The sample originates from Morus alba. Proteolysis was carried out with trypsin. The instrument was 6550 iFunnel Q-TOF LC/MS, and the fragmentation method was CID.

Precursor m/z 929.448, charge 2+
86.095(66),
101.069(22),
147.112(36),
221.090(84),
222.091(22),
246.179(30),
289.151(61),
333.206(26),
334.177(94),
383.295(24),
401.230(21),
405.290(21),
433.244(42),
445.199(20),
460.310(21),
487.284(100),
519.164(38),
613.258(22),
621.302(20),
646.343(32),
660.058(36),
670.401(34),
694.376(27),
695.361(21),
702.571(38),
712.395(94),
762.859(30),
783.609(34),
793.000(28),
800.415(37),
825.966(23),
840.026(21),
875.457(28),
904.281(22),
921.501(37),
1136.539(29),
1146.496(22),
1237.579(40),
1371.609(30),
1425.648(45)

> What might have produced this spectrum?
#1 GYIVGMTTC(+57.02)YPQPGSVK: 0.99

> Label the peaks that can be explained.
y1 147.112, y2 246.179, y3 333.206, y5 487.284, y7 712.395, y8 875.457, y10 1136.539, y11 1237.579, y13 1425.648, y14^2+ 762.859, b2 221.090, b3 334.177, b4 433.244, b6 621.302, b10 1146.496, b12 1371.609, y7-18 694.376, y7-17 695.361, Imm-L/I 86.095, Imm-Q 101.069, b2 isotope 222.091

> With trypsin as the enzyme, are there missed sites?
No, none.